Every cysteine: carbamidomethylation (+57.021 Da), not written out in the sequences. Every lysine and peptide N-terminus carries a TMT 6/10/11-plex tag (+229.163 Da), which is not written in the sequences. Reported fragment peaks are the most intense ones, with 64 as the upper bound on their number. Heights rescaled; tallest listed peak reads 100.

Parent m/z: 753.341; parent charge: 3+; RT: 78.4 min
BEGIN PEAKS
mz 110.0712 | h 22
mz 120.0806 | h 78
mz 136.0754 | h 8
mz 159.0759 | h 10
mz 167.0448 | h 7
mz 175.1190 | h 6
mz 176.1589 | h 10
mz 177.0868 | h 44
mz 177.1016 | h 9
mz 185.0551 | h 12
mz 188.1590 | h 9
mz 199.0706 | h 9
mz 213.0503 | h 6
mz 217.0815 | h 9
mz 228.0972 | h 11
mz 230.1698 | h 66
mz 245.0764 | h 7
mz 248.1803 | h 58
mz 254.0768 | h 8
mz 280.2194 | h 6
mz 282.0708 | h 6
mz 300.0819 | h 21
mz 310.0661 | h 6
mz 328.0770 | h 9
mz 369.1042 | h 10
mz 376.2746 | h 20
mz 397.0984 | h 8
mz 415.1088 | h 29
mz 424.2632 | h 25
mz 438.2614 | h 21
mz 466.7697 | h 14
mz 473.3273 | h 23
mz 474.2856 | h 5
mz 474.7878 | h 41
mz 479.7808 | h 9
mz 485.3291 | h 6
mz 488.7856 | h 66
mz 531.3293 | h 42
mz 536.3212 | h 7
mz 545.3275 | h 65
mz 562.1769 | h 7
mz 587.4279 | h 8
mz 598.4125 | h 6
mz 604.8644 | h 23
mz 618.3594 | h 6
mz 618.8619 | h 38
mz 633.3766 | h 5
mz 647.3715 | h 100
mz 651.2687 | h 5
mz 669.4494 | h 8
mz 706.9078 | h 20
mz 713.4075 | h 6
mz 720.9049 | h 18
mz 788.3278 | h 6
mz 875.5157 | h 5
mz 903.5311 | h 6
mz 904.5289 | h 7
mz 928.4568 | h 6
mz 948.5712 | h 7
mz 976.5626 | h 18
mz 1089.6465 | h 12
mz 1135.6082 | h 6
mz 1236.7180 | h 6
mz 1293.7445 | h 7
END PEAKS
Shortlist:
  KCQTLFGFDS[Phospho]DDESA (highly likely)
Explained intensity: 52%
From protein: Zinc finger protein 654 (ZNF654, Q8IZM8)
Location: 1114-1128
Stretches of unproven order: C2-Q3, D9-E13, S14-A15
Assignments:
y2 177.0868
b1 587.4279
b3 875.5157
b3(2+) 438.2614
b4 976.5626
b4(2+) 488.7856
b5 1089.6465
b5(2+) 545.3275
b6 1236.7180
b6(2+) 618.8619
b7 1293.7445
b7(2+) 647.3715
b8(2+) 720.9049
y2-18 159.0759
b4-18(2+) 479.7808
b5-18(2+) 536.3212
a4 948.5712
int(ES-18) 199.0706
int(ES) 217.0815
int(DE) 245.0764
F immonium 120.0806
cleaved tag 230.1698

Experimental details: Sample origin: Homo sapiens. Conditions of this sample: strain: KKU-213; material: biliary tract cancer cells; extract: IMAC phosphopeptide enrichment. The peptides come from proteins digested with trypsin. The instrument in this experiment was Q Exactive.